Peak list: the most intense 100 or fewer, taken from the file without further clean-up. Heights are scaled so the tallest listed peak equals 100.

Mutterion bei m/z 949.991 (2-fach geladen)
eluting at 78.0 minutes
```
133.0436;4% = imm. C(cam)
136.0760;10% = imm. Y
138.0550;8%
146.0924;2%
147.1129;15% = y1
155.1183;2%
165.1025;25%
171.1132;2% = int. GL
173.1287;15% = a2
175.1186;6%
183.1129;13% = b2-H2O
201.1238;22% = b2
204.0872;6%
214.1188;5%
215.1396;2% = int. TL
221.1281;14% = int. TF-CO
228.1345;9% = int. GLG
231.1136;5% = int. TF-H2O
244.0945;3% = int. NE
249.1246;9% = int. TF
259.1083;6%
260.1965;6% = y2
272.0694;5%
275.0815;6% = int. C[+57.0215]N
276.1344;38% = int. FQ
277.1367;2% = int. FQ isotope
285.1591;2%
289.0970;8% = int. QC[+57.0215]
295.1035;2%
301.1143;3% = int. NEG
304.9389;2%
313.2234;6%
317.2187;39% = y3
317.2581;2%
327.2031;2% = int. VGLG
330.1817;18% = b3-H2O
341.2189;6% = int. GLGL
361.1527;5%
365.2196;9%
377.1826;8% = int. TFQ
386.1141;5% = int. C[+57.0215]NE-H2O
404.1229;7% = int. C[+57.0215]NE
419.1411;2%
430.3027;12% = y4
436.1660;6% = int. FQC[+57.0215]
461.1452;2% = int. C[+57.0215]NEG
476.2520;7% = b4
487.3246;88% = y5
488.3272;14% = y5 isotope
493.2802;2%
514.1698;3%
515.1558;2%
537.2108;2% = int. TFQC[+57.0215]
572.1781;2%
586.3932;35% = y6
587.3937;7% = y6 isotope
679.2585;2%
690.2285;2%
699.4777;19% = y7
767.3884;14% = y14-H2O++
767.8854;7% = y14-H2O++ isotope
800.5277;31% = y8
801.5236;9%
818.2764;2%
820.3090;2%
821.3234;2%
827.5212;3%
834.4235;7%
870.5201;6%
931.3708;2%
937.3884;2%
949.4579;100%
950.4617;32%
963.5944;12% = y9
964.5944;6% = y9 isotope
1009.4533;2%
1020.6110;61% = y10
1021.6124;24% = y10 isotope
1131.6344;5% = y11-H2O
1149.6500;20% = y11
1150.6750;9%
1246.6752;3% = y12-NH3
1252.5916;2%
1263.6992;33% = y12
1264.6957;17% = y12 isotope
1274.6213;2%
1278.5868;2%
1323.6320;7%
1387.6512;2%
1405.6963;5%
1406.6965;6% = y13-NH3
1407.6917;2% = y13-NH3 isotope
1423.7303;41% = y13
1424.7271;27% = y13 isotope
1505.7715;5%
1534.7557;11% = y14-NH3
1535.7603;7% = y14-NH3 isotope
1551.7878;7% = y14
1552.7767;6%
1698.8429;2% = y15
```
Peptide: VTFQC[+57.0215]NEGYTLVGLGLK, probability 99%
Protein match: Sushi, von Willebrand factor type A, EGF and pentraxin domain-containing protein 1 (DPMN_082738, A0A9D3Y9T2) | Organism: Dreissena polymorpha | Neutral mass: 1897.967 Da | Residues the ladder does not order: V1-T2

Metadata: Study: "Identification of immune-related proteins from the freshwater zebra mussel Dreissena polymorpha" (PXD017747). Species of origin: Dreissena polymorpha. Protease for the digest: trypsin. These spectra were measured on Q Exactive HF.